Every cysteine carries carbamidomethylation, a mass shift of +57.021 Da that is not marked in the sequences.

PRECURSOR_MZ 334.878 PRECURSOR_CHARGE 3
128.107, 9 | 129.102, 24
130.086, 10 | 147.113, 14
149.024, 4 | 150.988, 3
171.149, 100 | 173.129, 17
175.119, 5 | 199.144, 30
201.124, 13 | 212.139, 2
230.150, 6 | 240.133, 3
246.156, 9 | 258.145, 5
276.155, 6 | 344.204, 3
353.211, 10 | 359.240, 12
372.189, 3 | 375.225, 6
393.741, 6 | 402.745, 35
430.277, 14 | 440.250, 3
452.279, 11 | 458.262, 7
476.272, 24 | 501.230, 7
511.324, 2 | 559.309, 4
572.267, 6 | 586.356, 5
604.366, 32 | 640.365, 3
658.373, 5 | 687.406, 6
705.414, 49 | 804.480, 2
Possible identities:
1. VVVTKTVEK 99%
Modifications: none
Theoretical neutral mass: 1001.6121 Da
Cleavages seen: 8 of 8
Protein: Neurofilament medium polypeptide (NEFM, P07197)
Residues: 852-860
Observed mass: 1001.612 Da
Fragment annotation:
mz,ion
129.102,y1-H2O
130.086,y1-NH3
147.113,y1
171.149,a2
173.129,internal VT-CO
199.144,b2
201.124,internal VT
212.139,internal TK-H2O
230.150,internal TK
258.145,y2-H2O
276.155,y2
344.204,y6-H2O++
353.211,y6++
375.225,y3
393.741,y7-H2O++
402.745,y7++
452.279,y8++
458.262,y4-H2O
476.272,y4
586.356,y5-H2O
604.366,y5
687.406,y6-H2O
705.414,y6
804.480,y7

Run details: Source organism: Homo sapiens. Enzymatic digestion was performed using trypsin. Tandem mass spectra were obtained by HCD.